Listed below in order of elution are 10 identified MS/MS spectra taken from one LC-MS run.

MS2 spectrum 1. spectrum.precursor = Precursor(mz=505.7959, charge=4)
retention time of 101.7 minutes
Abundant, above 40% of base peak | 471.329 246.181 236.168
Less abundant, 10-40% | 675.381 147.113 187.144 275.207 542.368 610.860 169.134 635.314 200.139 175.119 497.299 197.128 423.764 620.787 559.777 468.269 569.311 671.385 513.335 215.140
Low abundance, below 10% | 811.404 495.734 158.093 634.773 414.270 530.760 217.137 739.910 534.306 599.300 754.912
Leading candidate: LTAKVPVHFINEEAPVKK (0.99)
Mods: none
Matched intensity: 67%
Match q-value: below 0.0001
Residues the ladder does not order: L1-T2, A3-K4, P6-H8, I10-N11, P15-V16
Fragment assignments: 471.329 (y4), 236.168 (y4 2+), 675.381 (b12 2+), 147.113 (y1), 187.144 (a2), 275.207 (y2), 542.368 (y5), 610.860 (b11 2+), 200.139 (internal-AK), 497.299 (b9 2+), 197.128 (b2-H2O), 423.764 (b8 2+), 513.335 (b5), 215.140 (b2), 414.270 (b4), 739.910 (b13 2+)

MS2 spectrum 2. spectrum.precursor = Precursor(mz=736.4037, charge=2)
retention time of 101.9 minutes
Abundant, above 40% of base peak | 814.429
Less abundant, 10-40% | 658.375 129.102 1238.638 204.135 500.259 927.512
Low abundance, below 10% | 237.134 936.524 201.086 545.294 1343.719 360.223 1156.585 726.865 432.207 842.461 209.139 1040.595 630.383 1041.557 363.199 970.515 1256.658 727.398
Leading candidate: KSTDLIPVEEGVGK (0.99)
Mods: none
Matched intensity: 72%
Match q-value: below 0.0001
Residues the ladder does not order: T3-D4, P7-E10, G11-V12, G13-K14
Fragment assignments: 814.429 (y8), 658.375 (b6), 129.102 (y1-H2O), 204.135 (y2), 927.512 (y9), 545.294 (b5), 1343.719 (y13), 360.223 (y4), 432.207 (b4), 1040.595 (y10), 630.383 (a6), 1256.658 (y12), 727.398 (prec-H2O 2+)

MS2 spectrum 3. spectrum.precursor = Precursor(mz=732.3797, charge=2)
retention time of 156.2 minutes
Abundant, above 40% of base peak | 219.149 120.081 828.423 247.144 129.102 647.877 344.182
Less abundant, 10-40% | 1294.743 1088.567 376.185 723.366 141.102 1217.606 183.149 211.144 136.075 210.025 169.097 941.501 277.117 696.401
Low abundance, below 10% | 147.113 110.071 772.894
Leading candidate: VFEFISLEHTNK (0.99)
Mods: none
Matched intensity: 66%
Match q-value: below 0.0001
Residues the ladder does not order: V1-F2, L7-N11
Fragment assignments: 219.149 (a2), 120.081 (F immonium), 828.423 (y7), 247.144 (b2), 129.102 (y1-H2O), 1088.567 (y9), 376.185 (b3), 723.366 (b6), 1217.606 (y10), 941.501 (y8), 277.117 (internal-FE), 147.113 (y1), 110.071 (H immonium)

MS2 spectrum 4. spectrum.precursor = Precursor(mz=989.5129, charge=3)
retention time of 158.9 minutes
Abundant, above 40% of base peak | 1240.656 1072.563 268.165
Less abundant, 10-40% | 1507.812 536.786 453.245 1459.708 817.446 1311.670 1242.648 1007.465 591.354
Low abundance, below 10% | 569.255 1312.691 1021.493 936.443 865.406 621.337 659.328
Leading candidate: ANAPVPAAAEEPQAAAPVAPAPSAPEPSLFK (0.90)
Mods: none
Matched intensity: 88%
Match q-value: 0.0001
Residues the ladder does not order: A1-V5, P6-A7, A8-E11, P12-A16, P17-A19, P20-A21, P22-A24, P25-E26, P27-K31
Fragment assignments: 1240.656 (y12), 1072.563 (y10), 268.165 (internal-APV), 1507.812 (y15), 536.786 (y10 2+), 453.245 (b5), 1459.708 (b16), 817.446 (y7), 591.354 (y5), 569.255 (internal-PAAAEE), 1021.493 (b11), 621.337 (b7)

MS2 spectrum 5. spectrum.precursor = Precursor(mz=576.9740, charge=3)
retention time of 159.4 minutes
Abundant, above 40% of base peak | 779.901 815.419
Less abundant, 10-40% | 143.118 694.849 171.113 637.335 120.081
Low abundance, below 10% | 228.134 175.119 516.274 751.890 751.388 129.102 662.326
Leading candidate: VAGLDLESGRELWQR (0.99)
Mods: none
Matched intensity: 95%
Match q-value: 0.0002
Residues the ladder does not order: L6-E7, S8-Q14
Fragment assignments: 779.901 (y13 2+), 815.419 (y14 2+), 143.118 (a2), 694.849 (y11 2+), 171.113 (b2), 637.335 (y10 2+), 228.134 (b3), 175.119 (y1), 516.274 (y8 2+), 751.890 (y12 2+ isotope), 751.388 (y12 2+)

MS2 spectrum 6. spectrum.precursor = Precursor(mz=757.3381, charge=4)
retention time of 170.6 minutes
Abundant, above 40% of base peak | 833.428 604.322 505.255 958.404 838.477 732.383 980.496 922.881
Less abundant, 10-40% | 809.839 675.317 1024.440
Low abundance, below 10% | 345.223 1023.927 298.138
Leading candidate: MPC(cam)GGGIYGGQTHSQSPEAMFTQVC(cam)GLR (0.90)
Mods: carbamidomethylation on C3 and carbamidomethylation on C25
Matched intensity: 83%
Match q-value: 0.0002
Residues the ladder does not order: M1-S16, P17-E18, G26-R28
Fragment assignments: 833.428 (y7), 604.322 (y5), 505.255 (y4), 958.404 (b19 2+), 732.383 (y6), 980.496 (y8), 922.881 (b18 2+), 809.839 (b16 2+), 345.223 (y3), 1023.927 (b20 2+), 298.138 (internal-PEA)

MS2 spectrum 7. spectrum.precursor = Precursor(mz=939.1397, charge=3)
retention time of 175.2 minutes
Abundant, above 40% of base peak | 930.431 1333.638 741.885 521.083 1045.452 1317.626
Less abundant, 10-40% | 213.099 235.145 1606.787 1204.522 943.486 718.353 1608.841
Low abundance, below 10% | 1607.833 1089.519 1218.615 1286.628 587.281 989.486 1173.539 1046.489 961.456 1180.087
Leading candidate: VYEDGQWKIVDPVLKDPDAIYSAGH (0.90)
Mods: none
Matched intensity: 69%
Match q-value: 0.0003
Residues the ladder does not order: V1-V10, P12-V13, P17-D18, A19-A23, G24-H25
Fragment assignments: 930.431 (y9), 1333.638 (b11), 741.885 (y14 2+), 1045.452 (y10), 213.099 (y2), 235.145 (a2), 943.486 (b16 2+), 718.353 (y7), 1218.615 (b10), 1286.628 (y12), 587.281 (y11 2+), 1173.539 (y11)

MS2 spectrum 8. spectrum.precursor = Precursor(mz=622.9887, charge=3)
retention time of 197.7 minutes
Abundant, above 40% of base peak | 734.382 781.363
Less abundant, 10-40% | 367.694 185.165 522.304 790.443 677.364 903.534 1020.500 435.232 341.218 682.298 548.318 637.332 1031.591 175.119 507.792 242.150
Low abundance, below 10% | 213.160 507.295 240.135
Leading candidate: NDMAHLVPAALPDSIFR (0.90)
Mods: none
Matched intensity: 66%
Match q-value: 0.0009
Residues the ladder does not order: N1-L6, P8-A10, S14-F16
Fragment assignments: 734.382 (y6), 781.363 (b7), 367.694 (y6 2+), 185.165 (internal-LV-CO), 522.304 (y4), 1020.500 (b10), 682.298 (b6), 637.332 (y5), 175.119 (y1), 213.160 (internal-LV), 240.135 (internal-PAA)

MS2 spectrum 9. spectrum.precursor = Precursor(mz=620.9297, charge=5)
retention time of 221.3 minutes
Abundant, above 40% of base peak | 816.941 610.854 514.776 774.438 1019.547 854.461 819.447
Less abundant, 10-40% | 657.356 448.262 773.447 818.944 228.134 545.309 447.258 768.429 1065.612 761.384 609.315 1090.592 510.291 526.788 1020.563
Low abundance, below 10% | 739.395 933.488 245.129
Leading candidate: VMIHQPLGGFQGQATDIEIHAQEILNIK (0.90)
Mods: none
Matched intensity: 28%
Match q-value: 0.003
Residues the ladder does not order: V1-Q5, P6-L7, F10-Q13, D16-I19, H20-K28
Fragment assignments: 854.461 (y15 2+), 819.447 (b7), 818.944 (y14 2+), 228.134 (internal-LGG), 768.429 (y13 2+), 1065.612 (y9), 761.384 (y21 3+), 609.315 (b5), 933.488 (b9)

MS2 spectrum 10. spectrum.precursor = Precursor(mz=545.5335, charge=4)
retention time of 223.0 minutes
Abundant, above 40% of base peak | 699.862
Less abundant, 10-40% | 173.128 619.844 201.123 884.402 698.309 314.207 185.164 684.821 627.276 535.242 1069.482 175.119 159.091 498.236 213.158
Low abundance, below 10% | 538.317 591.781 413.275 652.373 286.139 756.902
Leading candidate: TVLVLGDIGELGQWAEEGHR (0.99)
Mods: none
Matched intensity: 67%
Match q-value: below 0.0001
Residues the ladder does not order: T1-V2, L5-I8, G9-E10, G12-Q13, E17-H19
Fragment assignments: 173.128 (a2), 201.123 (b2), 884.402 (y7), 698.309 (y6), 314.207 (b3), 185.164 (internal-VL-CO), 684.821 (y12 2+), 627.276 (y5), 535.242 (y9 2+), 1069.482 (y9), 175.119 (y1), 159.091 (W immonium), 498.236 (y4), 213.158 (internal-VL), 591.781 (y10 2+), 413.275 (b4), 286.139 (internal-LGD)

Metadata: The sample was obtained from Pseudomonas putida KT2440. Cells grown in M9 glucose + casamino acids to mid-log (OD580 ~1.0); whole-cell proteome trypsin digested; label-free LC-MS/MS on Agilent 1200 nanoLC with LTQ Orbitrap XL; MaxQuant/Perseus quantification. Digestion: trypsin. The instrument was LTQ Orbitrap XL.